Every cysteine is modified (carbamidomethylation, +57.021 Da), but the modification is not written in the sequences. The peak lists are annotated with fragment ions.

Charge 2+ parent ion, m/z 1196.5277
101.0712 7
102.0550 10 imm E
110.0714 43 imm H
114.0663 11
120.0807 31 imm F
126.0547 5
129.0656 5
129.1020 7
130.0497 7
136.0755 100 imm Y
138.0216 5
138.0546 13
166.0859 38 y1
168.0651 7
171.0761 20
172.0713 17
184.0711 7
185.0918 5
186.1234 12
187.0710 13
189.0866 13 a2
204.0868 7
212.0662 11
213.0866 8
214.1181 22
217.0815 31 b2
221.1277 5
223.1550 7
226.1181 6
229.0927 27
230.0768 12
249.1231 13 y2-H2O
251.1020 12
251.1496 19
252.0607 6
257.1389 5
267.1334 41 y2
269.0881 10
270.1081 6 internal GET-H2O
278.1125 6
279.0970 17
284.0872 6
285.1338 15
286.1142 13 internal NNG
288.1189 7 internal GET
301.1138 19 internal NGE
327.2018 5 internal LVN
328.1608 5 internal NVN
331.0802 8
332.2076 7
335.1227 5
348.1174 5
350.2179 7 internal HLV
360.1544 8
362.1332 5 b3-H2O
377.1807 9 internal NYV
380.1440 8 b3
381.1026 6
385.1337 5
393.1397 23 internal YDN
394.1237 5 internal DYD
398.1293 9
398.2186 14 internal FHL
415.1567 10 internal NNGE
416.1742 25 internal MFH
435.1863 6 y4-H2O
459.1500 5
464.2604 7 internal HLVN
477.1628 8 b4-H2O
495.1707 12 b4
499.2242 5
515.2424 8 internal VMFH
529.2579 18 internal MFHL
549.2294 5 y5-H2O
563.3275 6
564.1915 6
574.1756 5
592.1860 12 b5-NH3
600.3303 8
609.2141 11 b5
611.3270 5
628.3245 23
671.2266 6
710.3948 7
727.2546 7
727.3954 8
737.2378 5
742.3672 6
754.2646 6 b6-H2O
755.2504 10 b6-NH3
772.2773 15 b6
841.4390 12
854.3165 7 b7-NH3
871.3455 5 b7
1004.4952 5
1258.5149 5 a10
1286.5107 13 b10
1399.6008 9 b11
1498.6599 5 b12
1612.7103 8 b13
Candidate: TDYDNYVMFHLVNVNNGETF 99%
Modified residues: none; Formula: C107H150N26O35S; Calculated monoisotopic mass: 2391.0478 Da; Mass error: -2.9 ppm; Cleavages seen: 12 of 19; From protein: Alpha-2u globulin (Obp3, Q63213); Neutral mass: 2391.041 Da; Cleavage: one end was not made by the enzyme; Stretches of unproven order: T1-D2, M8-H10, V14-E18

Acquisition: The sample material stems from Rattus norvegicus. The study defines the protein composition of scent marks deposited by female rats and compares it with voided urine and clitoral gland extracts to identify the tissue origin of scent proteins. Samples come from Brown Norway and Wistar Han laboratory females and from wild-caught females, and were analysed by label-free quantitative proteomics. The enzyme used for digestion was trypsin.